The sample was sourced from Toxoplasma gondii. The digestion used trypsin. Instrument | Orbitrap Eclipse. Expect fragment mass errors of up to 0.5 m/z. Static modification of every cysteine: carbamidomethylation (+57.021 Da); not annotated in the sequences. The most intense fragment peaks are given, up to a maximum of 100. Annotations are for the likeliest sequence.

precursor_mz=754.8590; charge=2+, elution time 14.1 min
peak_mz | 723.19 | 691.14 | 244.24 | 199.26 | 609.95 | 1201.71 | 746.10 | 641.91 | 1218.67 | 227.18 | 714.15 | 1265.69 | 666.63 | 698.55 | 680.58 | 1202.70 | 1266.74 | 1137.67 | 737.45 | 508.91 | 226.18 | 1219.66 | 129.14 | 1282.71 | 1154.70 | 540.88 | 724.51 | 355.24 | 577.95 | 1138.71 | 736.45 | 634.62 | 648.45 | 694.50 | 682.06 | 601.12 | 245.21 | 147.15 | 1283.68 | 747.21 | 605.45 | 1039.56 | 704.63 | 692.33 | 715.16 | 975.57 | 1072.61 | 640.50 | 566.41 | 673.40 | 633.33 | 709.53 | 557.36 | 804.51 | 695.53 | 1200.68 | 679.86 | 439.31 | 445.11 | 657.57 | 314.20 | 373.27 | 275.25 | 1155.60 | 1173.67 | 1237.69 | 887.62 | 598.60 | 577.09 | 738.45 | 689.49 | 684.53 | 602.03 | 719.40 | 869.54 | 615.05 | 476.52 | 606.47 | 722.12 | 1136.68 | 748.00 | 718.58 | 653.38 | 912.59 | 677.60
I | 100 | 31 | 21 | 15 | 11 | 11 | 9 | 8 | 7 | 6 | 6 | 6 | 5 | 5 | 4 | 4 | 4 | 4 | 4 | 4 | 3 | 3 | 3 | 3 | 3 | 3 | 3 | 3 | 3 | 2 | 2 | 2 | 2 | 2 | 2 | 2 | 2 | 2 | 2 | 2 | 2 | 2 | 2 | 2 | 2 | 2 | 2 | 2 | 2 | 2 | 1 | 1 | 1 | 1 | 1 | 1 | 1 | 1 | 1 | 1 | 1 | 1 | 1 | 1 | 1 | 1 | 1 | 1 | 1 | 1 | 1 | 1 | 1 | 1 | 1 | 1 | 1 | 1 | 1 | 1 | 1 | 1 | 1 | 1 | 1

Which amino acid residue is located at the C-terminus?
Lysine, symbol K.

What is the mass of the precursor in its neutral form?
Mass (neutral) 1507.703 Da, computed as (m/z − 1.00728) × 2.

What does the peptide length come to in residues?
12 residues long.

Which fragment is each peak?
ion	m/z
y2	244.24
y5	648.45
y8^2+	540.88
y10	1282.71
y10^2+	641.91
y11^2+	698.55
y1-H2O	129.14
y2-H2O	226.18
y3-H2O	355.24
a2	199.26
precursor-H2O^2+	746.10
y10 isotope	1283.68

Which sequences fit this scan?
IISDEM(+15.99)RQM(+15.99)EPK (confidence 0.99)

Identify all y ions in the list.
y2, y5, y8, y10 and y11.

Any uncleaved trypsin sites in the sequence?
Cleavage did not occur after R7; the total is 1.

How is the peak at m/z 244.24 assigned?
m/z: 244.24 | Ion: y2 | Description: the last 2 residues (PK), charge 1+

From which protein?
2-oxoglutarate/malate translocase OMT (OMT, A0A125YNC4), residues 107 to 118.